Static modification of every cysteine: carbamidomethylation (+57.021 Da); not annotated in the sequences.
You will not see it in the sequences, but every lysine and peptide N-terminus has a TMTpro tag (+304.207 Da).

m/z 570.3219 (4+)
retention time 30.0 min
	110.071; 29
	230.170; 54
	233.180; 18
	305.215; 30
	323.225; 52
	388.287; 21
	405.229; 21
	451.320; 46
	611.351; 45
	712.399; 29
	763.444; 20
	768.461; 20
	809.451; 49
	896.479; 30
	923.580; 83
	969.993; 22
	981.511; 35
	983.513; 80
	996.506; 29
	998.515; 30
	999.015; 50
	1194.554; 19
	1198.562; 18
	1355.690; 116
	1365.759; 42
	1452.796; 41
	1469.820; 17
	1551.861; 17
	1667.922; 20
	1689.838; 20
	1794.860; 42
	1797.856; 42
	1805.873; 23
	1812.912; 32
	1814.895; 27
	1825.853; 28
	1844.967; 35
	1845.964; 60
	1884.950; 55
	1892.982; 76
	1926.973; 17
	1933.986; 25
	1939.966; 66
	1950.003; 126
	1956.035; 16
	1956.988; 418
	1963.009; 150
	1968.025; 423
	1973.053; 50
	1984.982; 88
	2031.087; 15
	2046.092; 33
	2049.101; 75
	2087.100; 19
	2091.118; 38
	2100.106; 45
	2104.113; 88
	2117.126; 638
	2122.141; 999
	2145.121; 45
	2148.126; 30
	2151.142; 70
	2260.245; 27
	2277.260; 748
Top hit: KADSRSESPTCK - high
Mods: only the fixed ones | Theoretical neutral mass: 2277.2569 Da | Share of listed intensity explained: 10% | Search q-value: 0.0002 | Measured neutral mass: 2277.258 Da | Order taken from the database: K1-D3, S4-E7
Peak identities: y9 = 1355.690, b3 = 923.580, y4 = 809.451, y1 = 451.320, y2 = 611.351, b7-NH3 = 1365.759, b8-NH3 = 1452.796, whole tag = 305.215, y5 = 896.479, y3 = 712.399, y4^2 = 405.229, b10 = 1667.922, b8 = 1469.820

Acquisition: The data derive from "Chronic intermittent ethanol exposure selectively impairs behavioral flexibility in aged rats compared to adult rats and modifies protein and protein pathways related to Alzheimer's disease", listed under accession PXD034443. Source species: Rattus norvegicus. The sample: material: hippocampus; time: young adult (8 weeks old at start); tmt mix: ethanol gavage and water gavage rats; fraction: 8. The proteins underwent trypsin digestion. The experiment used Q Exactive HF as its mass spectrometer.